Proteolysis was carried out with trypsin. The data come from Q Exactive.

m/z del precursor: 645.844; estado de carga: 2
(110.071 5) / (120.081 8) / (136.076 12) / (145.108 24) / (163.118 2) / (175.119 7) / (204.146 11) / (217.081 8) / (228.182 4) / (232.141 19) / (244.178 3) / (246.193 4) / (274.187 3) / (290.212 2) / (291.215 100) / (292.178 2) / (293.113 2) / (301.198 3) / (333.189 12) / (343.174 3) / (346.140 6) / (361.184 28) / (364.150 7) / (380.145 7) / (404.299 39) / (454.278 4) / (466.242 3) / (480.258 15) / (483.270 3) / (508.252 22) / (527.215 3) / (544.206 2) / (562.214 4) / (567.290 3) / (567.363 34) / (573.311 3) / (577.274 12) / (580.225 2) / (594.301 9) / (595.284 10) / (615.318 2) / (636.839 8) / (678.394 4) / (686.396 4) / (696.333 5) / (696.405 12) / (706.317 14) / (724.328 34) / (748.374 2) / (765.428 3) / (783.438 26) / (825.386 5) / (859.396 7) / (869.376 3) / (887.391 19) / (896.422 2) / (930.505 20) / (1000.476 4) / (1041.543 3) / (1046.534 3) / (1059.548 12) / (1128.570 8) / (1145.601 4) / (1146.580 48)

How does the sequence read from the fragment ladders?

Charge 2+ and m/z 645.844 put the neutral mass of the precursor at 1289.673 Da.

y fragments, read from the C-terminus, starting with one water and one proton (19.018):
y1 291.215: +272.197 = K(+144.10)
y2 404.299: +113.084 = L/I
y3 567.363: +163.064 = Y
y4 696.405: +129.042 = E
y5 783.438: +87.033 = S
y6 930.505: +147.067 = F
y7 1059.548: +129.043 = E
Going from the last y ion to the whole peptide (MH+): 231.13 = S with the terminal +144.10

For the b series, read from the N-terminus and start from a proton (1.007):
b1 232.141: +231.134 = S with the terminal +144.10
b2 361.184: +129.043 = E
b3 508.252: +147.068 = F
b4 595.284: +87.032 = S
b5 724.328: +129.044 = E
b6 887.391: +163.063 = Y
b7 1000.476: +113.085 = L/I
Between the last b ion and the whole peptide (MH+ - H2O): 272.19 = K(+144.10)

The matched peptide is (+144.10)-SEFSEYIK(+144.10), calculated mass 1289.675 Da. Note that the steps do not separate L from I.

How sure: confident, 99%
Fragment matches: 291.215 y(1) +K(+144.10) | 404.299 y(2) +I | 567.363 y(3) +Y | 696.405 y(4) +E | 783.438 y(5) +S | 930.505 y(6) +F | 1059.548 y(7) +E | 232.141 b(1) +(+144.10)-S | 361.184 b(2) +E | 508.252 b(3) +F | 595.284 b(4) +S | 724.328 b(5) +E | 887.391 b(6) +Y | 1000.476 b(7) +I | 274.187 y(1)-NH3 | 678.394 y(4)-H2O | 765.428 y(5)-H2O | 1041.543 y(7)-H2O | 343.174 b(2)-H2O | 577.274 b(4)-H2O | 706.317 b(5)-H2O | 869.376 b(6)-H2O | 204.146 a(1) | 333.189 a(2) | 480.258 a(3) | 567.290 a(4) | 696.333 a(5) | 859.396 a(6) | 636.839 precursor-H2O++ | 217.081 int. SE | 293.113 int. EY | 346.140 int. EFS-H2O | 364.150 int. EFS | 380.145 int. SEY | 527.215 int. FSEY | 120.081 immonium F | 136.076 immonium Y | 145.108 cleaved tag